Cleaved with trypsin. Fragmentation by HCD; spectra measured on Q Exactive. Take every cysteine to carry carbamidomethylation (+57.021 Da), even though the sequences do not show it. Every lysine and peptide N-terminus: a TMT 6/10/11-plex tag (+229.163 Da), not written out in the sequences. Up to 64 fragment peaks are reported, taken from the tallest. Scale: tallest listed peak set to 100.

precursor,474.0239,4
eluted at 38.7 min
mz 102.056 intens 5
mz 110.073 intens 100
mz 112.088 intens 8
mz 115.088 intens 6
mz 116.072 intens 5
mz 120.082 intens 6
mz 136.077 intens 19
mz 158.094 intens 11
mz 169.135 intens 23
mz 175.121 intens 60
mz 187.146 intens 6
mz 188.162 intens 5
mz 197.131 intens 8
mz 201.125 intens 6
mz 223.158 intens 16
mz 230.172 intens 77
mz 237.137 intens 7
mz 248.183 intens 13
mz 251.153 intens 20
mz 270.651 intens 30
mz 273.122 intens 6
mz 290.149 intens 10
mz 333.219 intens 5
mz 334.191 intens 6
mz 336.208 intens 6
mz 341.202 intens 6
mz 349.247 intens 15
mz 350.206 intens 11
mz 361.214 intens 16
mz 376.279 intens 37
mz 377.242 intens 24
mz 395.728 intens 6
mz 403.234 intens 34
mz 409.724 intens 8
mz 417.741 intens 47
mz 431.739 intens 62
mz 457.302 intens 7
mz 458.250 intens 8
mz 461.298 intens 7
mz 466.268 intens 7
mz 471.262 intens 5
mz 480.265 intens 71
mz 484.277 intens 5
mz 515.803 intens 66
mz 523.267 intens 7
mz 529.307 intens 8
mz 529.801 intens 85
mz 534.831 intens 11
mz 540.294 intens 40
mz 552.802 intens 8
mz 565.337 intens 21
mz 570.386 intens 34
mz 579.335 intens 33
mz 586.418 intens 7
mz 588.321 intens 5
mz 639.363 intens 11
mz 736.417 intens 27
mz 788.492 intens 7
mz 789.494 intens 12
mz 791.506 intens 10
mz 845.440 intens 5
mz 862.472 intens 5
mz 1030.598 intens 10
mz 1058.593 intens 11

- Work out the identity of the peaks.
  175.121 y1+ +R; 290.149 y2+ +D; 403.234 y3+ +L; 540.294 y4+ +H; 270.651 y4++; 639.363 y5+ +V; 736.417 y6+ +P; 251.153 b2++ +DR; 350.206 b4++ +PT; 862.472 b5+ +Y; 431.739 b5++; 480.265 b6++ +P; 1058.593 b7+ +V; 529.801 b7++; 579.335 b8++ +V; 158.094 y1-NH3+; 273.122 y2-NH3+; 523.267 y4-NH3+; 484.277 b2-NH3+; 341.202 b4-H2O++; 845.440 b5-NH3+; 471.262 b6-H2O++; 1030.598 a7+; 169.135 int(PV-CO); 197.131 int(PV); 237.137 int(VH); 334.191 int(PVH); 110.073 Imm-H; 112.088 Imm-R-NH3; 136.077 Imm-Y; 230.172 tag ion

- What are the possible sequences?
  #1 DRPTYPVVPVHLDR: very strong, 99%

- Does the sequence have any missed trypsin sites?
  No missed sites.

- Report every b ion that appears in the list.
  b2, b4, b5, b6, b7 and b8.